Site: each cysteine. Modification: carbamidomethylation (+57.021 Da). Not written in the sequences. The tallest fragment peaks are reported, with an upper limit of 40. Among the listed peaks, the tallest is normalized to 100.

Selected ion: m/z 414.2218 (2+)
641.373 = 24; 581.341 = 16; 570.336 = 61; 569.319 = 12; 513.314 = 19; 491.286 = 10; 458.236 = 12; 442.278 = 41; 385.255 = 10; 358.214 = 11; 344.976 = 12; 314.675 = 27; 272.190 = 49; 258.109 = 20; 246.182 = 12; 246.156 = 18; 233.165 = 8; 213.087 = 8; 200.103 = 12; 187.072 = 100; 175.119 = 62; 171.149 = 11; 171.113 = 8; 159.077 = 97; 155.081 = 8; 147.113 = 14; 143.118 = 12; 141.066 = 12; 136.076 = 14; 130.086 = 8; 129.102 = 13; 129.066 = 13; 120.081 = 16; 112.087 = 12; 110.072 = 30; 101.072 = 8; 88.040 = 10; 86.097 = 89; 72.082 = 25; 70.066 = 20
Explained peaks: b2 (187.072), a2 (159.077), immonium L/I (86.097), y1 (175.119), y6 (570.336), y4 (442.278), y7 (641.373), b3 (258.109), immonium P (70.066), y5 (513.314), AG internal (129.066), AAG internal (200.103), immonium R-NH3 (112.087), a1 (88.040), y3 (385.255), GP internal (155.081), AG-CO internal (101.072)
Rank 1: DAAGAGPLR
How sure: near certain
Elemental formula: C34H58N12O12; Cleavages seen: 6 of 8; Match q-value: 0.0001

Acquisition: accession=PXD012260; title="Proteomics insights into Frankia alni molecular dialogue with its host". The sample was sourced from Frankia alni ACN14a. Sample conditions: strain: ACN14a. Digestion: trypsin. The measurements were made on Q Exactive.